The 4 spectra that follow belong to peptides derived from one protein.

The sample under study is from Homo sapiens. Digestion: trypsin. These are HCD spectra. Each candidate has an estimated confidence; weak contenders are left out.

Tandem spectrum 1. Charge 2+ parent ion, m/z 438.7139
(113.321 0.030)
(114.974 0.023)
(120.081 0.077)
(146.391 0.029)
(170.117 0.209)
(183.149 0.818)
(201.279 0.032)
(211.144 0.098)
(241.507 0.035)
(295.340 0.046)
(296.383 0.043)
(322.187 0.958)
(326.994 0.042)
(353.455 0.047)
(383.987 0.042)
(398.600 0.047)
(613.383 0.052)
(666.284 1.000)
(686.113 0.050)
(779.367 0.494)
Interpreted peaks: {"y2+ +FR": 322.187, "y5+ +NDD": 666.284, "y6+ +I": 779.367, "b2+ +PI": 211.144, "a2+": 183.149, "immonium F": 120.081}
Putative peptide: PINDDFR
Posterior probability: 0.85
Runners-up: another sequence or form, probability 0.15

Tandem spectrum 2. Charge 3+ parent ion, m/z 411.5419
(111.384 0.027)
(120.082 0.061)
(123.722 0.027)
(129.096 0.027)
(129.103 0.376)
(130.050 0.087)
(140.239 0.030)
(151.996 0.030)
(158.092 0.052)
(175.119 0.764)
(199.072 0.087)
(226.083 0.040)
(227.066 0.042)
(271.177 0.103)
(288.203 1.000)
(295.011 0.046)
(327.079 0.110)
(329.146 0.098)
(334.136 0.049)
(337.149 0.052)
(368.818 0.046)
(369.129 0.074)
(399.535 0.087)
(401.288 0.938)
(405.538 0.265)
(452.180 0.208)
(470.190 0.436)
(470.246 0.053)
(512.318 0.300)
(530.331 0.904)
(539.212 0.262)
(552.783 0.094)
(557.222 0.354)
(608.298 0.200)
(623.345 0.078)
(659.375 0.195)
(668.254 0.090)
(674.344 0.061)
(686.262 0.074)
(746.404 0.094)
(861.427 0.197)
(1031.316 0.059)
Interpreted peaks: {"y1+ +R": 175.119, "y2+ +L": 288.203, "y3+ +L": 401.288, "y4+ +E": 530.331, "y5+ +E": 659.375, "y6+ +S": 746.404, "y7+ +D": 861.427, "y9++ +DK": 552.783, "y1-NH3+": 158.092, "y2-NH3+": 271.177, "y4-H2O+": 512.318, "b2-H2O+": 226.083, "b2-NH3+": 227.066, "b4-NH3+": 470.190, "b5-NH3+": 557.222, "b6-NH3+": 686.262, "precursor-H2O+++": 405.538}
Putative peptide: QDKDSEELLR
Posterior probability: 0.99

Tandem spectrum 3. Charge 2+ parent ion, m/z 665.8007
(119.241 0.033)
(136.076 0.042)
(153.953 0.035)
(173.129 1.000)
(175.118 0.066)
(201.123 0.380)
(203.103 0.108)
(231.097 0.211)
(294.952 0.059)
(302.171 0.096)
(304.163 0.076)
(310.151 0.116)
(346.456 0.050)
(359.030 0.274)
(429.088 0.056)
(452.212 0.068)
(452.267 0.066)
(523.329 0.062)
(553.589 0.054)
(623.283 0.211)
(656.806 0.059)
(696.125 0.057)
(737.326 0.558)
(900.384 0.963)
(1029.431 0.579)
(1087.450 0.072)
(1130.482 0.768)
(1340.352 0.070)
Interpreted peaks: {"y1+ +R": 175.118, "y2+ +E": 304.163, "y5+ +STM": 623.283, "y6+ +N": 737.326, "y7+ +Y": 900.384, "y8+ +E": 1029.431, "y9+ +T": 1130.482, "b2+ +SL": 201.123, "b3+ +T": 302.171, "a2+": 173.129, "precursor-H2O++": 656.806, "internal TE-CO": 203.103, "internal TE": 231.097, "immonium Y": 136.076}
Putative peptide: SLTEYNSTMER
Posterior probability: 0.99

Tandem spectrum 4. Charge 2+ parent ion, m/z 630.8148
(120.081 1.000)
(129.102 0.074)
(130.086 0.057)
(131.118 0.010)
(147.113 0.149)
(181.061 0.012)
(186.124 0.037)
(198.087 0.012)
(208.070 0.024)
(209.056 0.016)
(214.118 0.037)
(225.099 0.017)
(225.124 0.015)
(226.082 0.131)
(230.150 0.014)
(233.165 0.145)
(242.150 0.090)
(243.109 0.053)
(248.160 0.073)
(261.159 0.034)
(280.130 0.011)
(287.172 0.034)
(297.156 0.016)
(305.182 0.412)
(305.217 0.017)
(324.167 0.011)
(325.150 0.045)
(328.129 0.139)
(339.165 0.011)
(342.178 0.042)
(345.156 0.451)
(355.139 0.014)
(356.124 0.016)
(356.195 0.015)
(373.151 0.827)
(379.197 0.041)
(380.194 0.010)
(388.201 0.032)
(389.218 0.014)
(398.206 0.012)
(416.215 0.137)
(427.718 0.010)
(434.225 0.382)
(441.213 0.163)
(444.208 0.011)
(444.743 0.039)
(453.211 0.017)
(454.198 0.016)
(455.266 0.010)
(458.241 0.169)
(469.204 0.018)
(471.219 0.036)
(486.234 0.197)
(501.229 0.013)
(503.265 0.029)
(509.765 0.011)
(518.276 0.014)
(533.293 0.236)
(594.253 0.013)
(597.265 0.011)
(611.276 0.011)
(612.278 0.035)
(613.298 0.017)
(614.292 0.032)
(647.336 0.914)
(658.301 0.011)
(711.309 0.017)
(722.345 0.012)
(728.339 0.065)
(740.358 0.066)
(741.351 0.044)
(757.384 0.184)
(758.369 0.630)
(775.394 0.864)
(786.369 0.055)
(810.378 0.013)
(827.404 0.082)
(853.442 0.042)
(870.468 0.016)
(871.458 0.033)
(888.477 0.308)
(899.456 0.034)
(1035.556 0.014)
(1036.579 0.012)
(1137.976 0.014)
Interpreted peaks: {"y1+ +K": 147.113, "y2+ +T": 248.160, "y3+ +G": 305.182, "y4+ +E": 434.225, "y5+ +V": 533.293, "y6+ +N": 647.336, "y7+ +Q": 775.394, "y7++": 388.201, "y8+ +L": 888.477, "y8++": 444.743, "y9+ +F": 1035.556, "y9++": 518.276, "b2+ +[Gln->pyro-Glu]-QN": 226.082, "b3+ +F": 373.151, "b4+ +L": 486.234, "b5+ +Q": 614.292, "b6+ +N": 728.339, "b7+ +V": 827.404, "y1-H2O+": 129.102, "y1-NH3+": 130.086, "y2-H2O+": 230.150, "y3-H2O+": 287.172, "y4-H2O+": 416.215, "y7-H2O+": 757.384, "y7-NH3+": 758.369, "y7-H2O++": 379.197, "y8-H2O+": 870.468, "y8-NH3+": 871.458, "y9-NH3++": 509.765, "b2-H2O+": 208.070, "b2-NH3+": 209.056, "b3-H2O+": 355.139, "b3-NH3+": 356.124, "b4-NH3+": 469.204, "b5-NH3+": 597.265, "b6-NH3+": 711.309, "b7-NH3+": 810.378, "a2+": 198.087, "a3+": 345.156, "a4+": 458.241, "internal NV-CO": 186.124, "internal NV": 214.118, "internal FL-CO": 233.165, "internal LQ": 242.150, "internal QN": 243.109, "internal FL": 261.159, "internal QNV": 342.178, "internal LQN": 356.195, "internal FLQ": 389.218, "internal QNVE": 471.219, "internal NFLQ": 503.265, "immonium F": 120.081}
Putative peptide: [Gln->pyro-Glu]-QNFLQNVEGTK
Posterior probability: 0.99

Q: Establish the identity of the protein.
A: Storkhead-box protein 1 (STOX1, Q6ZVD7).

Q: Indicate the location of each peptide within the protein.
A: PINDDFR (573-579), QDKDSEELLR (687-696), SLTEYNSTMER (778-788), QNFLQNVEGTK (960-970).

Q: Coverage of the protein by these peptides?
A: Out of 989 residues, 39; that is 4%.